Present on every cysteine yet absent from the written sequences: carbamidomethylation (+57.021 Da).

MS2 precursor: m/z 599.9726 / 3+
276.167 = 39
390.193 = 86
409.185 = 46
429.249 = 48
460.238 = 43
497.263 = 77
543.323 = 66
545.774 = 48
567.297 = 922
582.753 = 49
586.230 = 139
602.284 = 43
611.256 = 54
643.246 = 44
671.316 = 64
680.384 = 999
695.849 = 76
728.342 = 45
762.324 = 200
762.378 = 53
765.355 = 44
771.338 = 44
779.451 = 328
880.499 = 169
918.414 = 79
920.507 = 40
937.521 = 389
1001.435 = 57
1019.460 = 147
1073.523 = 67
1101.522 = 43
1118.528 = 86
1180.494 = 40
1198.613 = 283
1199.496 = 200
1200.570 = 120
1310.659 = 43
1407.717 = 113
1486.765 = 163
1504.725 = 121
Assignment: FKDPNCVGTVLASRPH
Confidence: 99%
PTMs: only the fixed ones
Chemical formula: C78H124N24O23S
Calculated mass: 1796.8992 Da
Precursor mass error: -1.8 ppm
Explained intensity: 65%
Cleavages seen: 9 of 15
Neutral mass: 1796.896 Da
Cleavage: one end was not made by the enzyme
Stretches of unproven order: F1-K2, N5-C6, A12-H16
Peak annotations: b(2) = 276.167, y(5) = 567.297, y(6) = 680.384, y(13)-NH3^2 = 695.849, b(6) = 762.324, y(7) = 779.451, y(8) = 880.499, b(8) = 918.414, y(9) = 937.521, b(9) = 1019.460, b(10) = 1118.528, y(12) = 1310.659, y(13) = 1407.717, y(14)-H2O = 1504.725

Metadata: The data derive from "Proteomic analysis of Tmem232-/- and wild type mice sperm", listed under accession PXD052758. The sample is from Mus musculus. Experimental condition: material: sperm from caudal epididymis; time: 8 weeks old; multiplexed genotypes: Tmem232 knockout and wild type. The proteins had been digested by trypsin. The instrument was timsTOF Pro. Fragment peaks have been charge-reduced to 1+ wherever their charge could be determined.